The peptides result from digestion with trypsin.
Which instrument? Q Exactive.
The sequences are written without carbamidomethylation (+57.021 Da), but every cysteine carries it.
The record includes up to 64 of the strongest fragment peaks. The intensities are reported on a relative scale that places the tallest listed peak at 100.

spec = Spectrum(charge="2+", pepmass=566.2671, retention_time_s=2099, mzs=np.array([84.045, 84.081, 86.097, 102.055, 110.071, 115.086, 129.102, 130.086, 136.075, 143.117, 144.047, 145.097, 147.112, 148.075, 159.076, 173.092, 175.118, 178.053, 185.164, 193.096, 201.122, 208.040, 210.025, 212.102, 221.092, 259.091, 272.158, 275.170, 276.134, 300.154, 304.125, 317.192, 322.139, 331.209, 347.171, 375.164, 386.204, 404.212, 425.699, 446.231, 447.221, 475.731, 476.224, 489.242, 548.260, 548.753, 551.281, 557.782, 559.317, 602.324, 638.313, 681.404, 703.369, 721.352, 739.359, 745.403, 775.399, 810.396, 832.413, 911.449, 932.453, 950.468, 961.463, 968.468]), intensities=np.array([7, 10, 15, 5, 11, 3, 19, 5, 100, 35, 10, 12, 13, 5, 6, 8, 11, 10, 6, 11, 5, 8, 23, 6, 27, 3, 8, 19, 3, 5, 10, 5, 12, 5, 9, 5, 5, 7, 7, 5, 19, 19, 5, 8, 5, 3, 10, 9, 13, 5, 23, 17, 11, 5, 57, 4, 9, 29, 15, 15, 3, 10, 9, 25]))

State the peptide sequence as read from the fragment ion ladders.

The neutral mass calculated from the precursor m/z 566.2671 and charge 2+ is 1130.520 Da.

In the y series, reading runs from the C-terminus and begins at water plus a proton (19.018):
y1 147.112: +128.094 = K
y ion 275.170: +128.058 = a gap consistent with Q, or A + G
y ion 404.212: +129.042 = E
y ion 551.281: +147.069 = F
y ion 638.313: +87.032 = S
y ion 739.359: +101.046 = T
y ion 810.396: +71.037 = A
y ion 911.449: +101.053 = T
y ion 968.468: +57.019 = G
Subtract the last y ion from the whole peptide (MH+): 163.06 = Y

b ions read from the N-terminal end; the starting point is a proton (1.007):
b2 221.092: +220.085 = a gap consistent with G + Y
b3 322.139: +101.047 = T

Together the steps give YGTATSFE<128.058>K, with each open stretch written as its mass.

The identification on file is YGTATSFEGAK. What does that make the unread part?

128.058 Da is GA, whose residues add up to 128.059.
Calculated mass 1130.524 Da; observed 1130.520 Da.

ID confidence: 99%
Peak identities: 147.112 y1; 275.170 y3; 404.212 y4; 551.281 y5; 638.313 y6; 739.359 y7; 810.396 y8; 911.449 y9; 968.468 y10; 221.092 b2; 322.139 b3; 129.102 y1-H2O; 130.086 y1-NH3; 201.122 y2-NH3; 386.204 y4-H2O; 721.352 y7-H2O; 447.221 y9-H2O^2; 475.731 y10-H2O^2; 476.224 y10-NH3^2; 304.125 b3-H2O; 375.164 b4-H2O; 193.096 a2; 145.097 internal-TA-CO; 159.076 internal-GT; 173.092 internal-TA; 84.045 immonium E-H2O; 84.081 immonium K-NH3; 102.055 immonium E; 136.075 immonium Y